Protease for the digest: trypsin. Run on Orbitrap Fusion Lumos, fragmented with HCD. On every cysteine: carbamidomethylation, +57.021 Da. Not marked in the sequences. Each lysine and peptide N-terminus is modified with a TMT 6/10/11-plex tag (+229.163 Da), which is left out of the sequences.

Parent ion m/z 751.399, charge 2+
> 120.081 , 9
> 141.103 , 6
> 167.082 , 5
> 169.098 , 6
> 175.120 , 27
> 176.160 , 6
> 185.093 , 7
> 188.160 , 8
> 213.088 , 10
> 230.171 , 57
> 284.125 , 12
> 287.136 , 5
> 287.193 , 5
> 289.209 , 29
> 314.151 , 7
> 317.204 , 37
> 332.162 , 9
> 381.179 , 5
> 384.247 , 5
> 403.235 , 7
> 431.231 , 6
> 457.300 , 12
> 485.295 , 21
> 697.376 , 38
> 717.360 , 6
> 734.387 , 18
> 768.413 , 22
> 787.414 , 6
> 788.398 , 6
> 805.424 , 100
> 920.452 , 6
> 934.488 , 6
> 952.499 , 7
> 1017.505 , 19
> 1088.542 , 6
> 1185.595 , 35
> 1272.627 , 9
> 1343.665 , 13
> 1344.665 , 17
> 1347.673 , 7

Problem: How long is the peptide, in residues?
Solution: It has 12 residues.

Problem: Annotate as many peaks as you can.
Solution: 175.120: y1+, 403.235: y3+, 734.387: y6+, 805.424: y7+, 920.452: y8+, 1017.505: y9+, 1088.542: y10+, 1185.595: y11+, 317.204: b1+, 485.295: b3+, 697.376: b5+, 768.413: b6+, 952.499: b8+, 287.136: y2-NH3+, 717.360: y6-NH3+, 787.414: y7-H2O+, 788.398: y7-NH3+, 934.488: b8-H2O+, 289.209: a1+, 457.300: a3+, 141.103: PA-CO internal, 167.082: PS-H2O internal, 169.098: PA internal, 185.093: PS internal, 213.088: PD internal, 284.125: APD internal, 314.151: PSF-H2O internal, 332.162: PSF internal, 381.179: PAPD internal, 431.231: PSFV internal, 120.081: imm. F, 230.171: intact tag

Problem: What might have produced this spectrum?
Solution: SPAPDAPSFVER
Estimated confidence: almost certain, 99%